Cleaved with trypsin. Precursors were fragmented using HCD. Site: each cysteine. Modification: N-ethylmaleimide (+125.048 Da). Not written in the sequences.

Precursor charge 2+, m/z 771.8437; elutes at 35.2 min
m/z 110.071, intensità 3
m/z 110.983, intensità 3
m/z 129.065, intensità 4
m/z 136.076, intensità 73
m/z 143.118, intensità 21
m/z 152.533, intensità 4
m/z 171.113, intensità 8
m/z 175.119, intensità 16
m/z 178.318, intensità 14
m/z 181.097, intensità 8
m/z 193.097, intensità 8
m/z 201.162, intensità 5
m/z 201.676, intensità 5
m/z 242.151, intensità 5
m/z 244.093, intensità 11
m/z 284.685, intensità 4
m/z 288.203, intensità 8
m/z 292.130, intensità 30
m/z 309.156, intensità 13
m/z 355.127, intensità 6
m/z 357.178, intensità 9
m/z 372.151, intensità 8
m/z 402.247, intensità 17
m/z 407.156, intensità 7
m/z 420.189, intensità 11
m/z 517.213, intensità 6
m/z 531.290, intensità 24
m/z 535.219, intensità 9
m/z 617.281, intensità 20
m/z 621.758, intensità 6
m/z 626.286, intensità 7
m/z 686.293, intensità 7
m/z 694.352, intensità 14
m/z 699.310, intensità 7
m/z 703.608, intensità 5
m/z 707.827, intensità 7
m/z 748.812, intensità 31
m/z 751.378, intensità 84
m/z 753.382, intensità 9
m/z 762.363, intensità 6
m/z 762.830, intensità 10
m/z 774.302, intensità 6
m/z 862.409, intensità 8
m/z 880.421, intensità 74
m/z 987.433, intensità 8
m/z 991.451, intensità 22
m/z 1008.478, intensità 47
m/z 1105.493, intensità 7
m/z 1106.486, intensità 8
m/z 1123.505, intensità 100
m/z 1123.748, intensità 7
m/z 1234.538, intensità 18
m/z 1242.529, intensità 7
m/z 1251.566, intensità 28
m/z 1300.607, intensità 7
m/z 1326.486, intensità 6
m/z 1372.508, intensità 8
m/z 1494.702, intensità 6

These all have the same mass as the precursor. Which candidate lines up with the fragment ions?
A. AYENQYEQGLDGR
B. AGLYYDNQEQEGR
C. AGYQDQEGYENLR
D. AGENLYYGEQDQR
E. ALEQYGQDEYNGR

AGYQDQEGYENLR (C).

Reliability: secure
Interpreted peaks: 129.065 [b2], 136.076 [Imm-Y], 175.119 [y1], 244.093 [int QD], 288.203 [y2], 292.130 [b3], 357.178 [int ENL], 372.151 [int QDQ], 402.247 [y3], 407.156 [int YQD], 420.189 [b4], 517.213 [b5-H2O], 531.290 [y4], 535.219 [b5], 617.281 [y10-H2O 2+], 626.286 [y10 2+], 694.352 [y5], 699.310 [y11-NH3 2+], 707.827 [y11 2+], 751.378 [y6], 774.302 [b7-H2O], 862.409 [y7-H2O], 880.421 [y7], 991.451 [y8-NH3], 1008.478 [y8], 1105.493 [y9-H2O], 1106.486 [y9-NH3], 1123.505 [y9], 1234.538 [y10-NH3], 1251.566 [y10]